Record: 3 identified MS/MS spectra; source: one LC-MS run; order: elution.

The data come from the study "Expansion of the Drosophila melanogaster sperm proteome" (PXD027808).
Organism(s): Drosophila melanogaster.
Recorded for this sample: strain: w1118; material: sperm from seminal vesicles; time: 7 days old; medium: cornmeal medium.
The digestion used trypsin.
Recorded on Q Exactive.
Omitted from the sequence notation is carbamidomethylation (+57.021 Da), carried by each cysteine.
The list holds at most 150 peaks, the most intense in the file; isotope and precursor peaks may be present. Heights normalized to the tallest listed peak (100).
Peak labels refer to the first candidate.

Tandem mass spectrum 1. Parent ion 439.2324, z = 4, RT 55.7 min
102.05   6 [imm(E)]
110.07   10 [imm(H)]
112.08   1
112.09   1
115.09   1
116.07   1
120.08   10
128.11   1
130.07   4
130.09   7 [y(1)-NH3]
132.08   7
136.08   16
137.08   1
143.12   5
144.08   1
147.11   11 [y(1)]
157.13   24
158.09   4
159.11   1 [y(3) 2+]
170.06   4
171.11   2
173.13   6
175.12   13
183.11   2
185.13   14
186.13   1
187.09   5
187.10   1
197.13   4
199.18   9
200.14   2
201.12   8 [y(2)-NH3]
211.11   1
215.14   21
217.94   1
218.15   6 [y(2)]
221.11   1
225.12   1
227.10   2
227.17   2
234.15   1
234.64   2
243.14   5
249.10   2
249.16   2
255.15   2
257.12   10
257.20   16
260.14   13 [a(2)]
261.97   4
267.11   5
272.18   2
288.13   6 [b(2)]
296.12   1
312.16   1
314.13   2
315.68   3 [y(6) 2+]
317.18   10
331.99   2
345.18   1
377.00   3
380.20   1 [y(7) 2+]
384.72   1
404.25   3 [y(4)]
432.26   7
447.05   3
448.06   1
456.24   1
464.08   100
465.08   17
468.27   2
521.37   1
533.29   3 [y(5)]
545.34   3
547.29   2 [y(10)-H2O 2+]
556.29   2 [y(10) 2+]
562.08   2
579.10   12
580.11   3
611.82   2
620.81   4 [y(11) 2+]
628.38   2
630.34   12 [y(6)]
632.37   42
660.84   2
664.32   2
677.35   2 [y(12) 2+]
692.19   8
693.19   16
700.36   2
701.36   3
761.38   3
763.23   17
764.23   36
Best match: TWLLEHSKEPESVAK
Confidence: confident
Chemical formula: C79H124N20O25; Share of listed intensity explained: 16%; Bonds covered: 11 of 14; From protein: Glucose-6-phosphate isomerase (Pgi, P52029)

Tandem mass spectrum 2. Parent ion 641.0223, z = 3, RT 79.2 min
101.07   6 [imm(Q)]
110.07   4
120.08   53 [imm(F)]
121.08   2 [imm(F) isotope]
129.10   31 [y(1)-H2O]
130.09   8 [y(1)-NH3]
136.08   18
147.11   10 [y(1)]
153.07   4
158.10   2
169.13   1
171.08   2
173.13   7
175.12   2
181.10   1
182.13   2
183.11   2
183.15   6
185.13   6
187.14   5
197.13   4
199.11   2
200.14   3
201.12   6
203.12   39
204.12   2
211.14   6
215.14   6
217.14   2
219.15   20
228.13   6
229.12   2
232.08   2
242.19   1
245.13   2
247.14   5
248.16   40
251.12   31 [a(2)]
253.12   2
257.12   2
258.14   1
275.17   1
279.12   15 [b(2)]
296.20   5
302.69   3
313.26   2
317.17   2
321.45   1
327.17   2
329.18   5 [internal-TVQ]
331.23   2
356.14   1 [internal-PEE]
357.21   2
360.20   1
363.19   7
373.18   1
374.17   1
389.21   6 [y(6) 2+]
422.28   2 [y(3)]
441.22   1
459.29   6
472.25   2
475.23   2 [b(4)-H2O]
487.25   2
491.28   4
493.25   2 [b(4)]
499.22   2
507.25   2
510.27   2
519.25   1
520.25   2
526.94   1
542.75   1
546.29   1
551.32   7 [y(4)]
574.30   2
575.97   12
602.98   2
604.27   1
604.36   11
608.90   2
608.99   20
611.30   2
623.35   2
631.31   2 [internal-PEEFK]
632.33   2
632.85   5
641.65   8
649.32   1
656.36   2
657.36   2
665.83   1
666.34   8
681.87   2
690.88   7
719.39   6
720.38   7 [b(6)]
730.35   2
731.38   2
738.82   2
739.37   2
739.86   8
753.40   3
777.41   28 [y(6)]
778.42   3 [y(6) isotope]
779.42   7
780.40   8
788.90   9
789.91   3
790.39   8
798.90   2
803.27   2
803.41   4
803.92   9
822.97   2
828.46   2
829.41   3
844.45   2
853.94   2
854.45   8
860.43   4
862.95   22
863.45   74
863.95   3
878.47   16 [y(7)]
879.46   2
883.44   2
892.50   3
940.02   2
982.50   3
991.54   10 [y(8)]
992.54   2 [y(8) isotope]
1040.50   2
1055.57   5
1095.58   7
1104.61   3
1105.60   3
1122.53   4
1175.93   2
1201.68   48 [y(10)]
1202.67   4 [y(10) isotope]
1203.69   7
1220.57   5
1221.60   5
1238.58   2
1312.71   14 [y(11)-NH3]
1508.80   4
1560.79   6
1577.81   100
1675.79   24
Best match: FMITVQPLLTPEEFKK
Confidence: confident
Chemical formula: C91H145N19O24S; Share of listed intensity explained: 29%; Bonds covered: 9 of 15; From protein: Choline/carnitine acyltransferase domain-containing protein (Dmel\CG5265, Q9VEM4)
Likely also present: QVYLIDFGLSK, charge 2, m/z 641.86; its peaks: 228.13 = b(2) | 666.34 = y(6) | 779.42 = y(7) | 879.46 = b(7) | 1055.57 = y(9)

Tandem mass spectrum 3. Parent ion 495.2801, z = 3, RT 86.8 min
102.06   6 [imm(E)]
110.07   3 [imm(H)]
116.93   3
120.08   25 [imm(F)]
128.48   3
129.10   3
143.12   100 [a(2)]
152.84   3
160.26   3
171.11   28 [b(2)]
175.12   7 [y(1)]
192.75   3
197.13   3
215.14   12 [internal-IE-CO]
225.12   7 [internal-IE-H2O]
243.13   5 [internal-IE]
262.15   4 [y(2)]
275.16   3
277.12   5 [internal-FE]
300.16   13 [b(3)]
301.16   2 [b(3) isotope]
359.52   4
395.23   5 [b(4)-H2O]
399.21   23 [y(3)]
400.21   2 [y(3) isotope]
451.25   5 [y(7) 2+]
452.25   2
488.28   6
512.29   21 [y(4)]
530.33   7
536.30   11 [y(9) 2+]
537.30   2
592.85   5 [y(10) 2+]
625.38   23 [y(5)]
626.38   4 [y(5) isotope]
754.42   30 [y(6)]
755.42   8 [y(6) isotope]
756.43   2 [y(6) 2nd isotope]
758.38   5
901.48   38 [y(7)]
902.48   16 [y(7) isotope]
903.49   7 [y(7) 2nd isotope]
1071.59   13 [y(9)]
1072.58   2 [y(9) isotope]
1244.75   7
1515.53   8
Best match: GIELGLFELLHSR
Confidence: confident
Chemical formula: C68H110N18O19; Share of listed intensity explained: 87%; Bonds covered: 10 of 12; From protein: IP10558p (Dmel\CG13501, Q9W2A3)